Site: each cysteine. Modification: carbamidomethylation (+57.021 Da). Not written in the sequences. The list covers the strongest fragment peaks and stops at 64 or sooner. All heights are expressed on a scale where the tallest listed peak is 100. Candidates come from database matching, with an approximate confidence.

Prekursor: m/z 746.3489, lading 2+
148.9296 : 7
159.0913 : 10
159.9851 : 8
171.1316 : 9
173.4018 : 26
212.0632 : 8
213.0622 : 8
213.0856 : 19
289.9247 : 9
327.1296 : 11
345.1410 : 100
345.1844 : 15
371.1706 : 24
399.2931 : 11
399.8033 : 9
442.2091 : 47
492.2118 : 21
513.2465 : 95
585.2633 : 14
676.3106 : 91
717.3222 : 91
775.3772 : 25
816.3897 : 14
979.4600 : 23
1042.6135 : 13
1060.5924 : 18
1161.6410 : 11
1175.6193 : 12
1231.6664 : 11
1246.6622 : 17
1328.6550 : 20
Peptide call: unknown

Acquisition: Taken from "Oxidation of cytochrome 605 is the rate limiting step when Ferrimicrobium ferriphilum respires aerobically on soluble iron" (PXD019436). Taxon: Ferrimicrobium acidiphilum DSM 19497. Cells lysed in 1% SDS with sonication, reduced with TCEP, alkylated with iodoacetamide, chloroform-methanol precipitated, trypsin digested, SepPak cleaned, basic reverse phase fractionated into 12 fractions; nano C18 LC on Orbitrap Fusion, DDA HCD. Conditions of this sample: run type: fraction series; strain: DSM 19497; material: cells; fraction: basic reverse phase fraction 12. Peptides were produced with trypsin as the protease. Acquired on Orbitrap Fusion with HCD.